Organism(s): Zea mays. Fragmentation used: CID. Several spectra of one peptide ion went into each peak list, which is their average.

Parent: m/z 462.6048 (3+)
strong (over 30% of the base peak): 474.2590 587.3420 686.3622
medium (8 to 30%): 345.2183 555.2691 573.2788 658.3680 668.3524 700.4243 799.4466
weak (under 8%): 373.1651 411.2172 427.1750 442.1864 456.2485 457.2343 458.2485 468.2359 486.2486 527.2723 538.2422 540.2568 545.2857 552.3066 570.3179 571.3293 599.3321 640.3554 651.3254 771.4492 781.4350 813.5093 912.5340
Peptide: KEDLSLILEGLR [very high, 99%]
PTMs: none
Chemical formula: C61H108N16O20
Calculated mass: 1384.7926 Da
Matched intensity: 91%
Labelled peaks:
* 345.2183 = y(3)
* 373.1651 = b(3)
* 456.2485 = y(4)-H2O
* 457.2343 = y(4)-NH3
* 458.2485 = a(4)
* 468.2359 = b(4)-H2O
* 474.2590 = y(4)
* 486.2486 = b(4)
* 545.2857 = a(5)
* 555.2691 = b(5)-H2O
* 570.3179 = y(5)-NH3
* 573.2788 = b(5)
* 587.3420 = y(5)
* 658.3680 = a(6)
* 668.3524 = b(6)-H2O
* 686.3622 = b(6)
* 700.4243 = y(6)
* 771.4492 = a(7)
* 781.4350 = b(7)-H2O
* 799.4466 = b(7)
* 813.5093 = y(7)
* 912.5340 = b(8)